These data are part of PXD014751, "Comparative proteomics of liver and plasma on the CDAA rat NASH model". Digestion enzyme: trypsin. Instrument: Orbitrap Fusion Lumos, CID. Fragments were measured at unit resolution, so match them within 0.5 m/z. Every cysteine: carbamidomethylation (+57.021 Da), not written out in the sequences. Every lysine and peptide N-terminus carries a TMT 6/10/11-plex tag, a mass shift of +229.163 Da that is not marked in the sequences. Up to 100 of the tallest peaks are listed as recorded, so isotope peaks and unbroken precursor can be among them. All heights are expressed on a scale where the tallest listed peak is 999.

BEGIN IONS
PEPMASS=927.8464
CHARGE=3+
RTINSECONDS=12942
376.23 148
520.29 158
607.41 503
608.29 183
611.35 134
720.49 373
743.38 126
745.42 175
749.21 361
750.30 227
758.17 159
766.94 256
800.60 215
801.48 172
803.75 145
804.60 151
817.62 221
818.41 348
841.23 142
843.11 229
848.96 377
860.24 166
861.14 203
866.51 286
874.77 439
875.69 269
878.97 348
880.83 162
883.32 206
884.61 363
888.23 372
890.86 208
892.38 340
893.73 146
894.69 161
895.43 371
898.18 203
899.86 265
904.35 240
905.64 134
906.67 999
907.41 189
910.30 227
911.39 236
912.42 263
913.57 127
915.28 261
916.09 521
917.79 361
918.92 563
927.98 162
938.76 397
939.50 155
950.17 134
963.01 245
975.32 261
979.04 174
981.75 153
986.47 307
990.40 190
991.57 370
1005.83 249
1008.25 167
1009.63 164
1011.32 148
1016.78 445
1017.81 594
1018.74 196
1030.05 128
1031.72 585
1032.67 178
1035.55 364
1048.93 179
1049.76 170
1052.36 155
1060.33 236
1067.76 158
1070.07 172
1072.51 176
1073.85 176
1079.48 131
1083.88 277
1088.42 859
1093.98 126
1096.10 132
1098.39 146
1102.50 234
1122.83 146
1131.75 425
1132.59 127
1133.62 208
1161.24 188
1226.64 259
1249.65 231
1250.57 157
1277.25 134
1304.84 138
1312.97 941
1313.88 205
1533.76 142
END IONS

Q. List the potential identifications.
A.
  TWVEKFPGACLQWLSGSK 99%

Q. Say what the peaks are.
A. 376.23 [y1] | 520.29 [y3] | 607.41 [y4] | 608.29 [y4 iso1] | 720.49 [y5] | 745.42 [b4] | 766.94 [y12²⁺] | 818.41 [b10²⁺] | 874.77 [b11²⁺] | 906.67 [y6] | 938.76 [b12²⁺] | 1031.72 [b13²⁺] | 1083.88 [y15²⁺] | 1088.42 [b14²⁺] | 1122.83 [b15-H2O²⁺] | 1131.75 [b15²⁺] | 1249.65 [b6] | 1250.57 [b6 iso1]

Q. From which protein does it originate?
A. Cytochrome P450 4A14 (Cyp4a14, P20817), residues 74 to 91 (other genes whose proteins hold it: 1).

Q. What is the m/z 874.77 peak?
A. The peak at m/z 874.77 is b11²⁺: the first 11 residues (TWVEKFPGACL), charge 2+.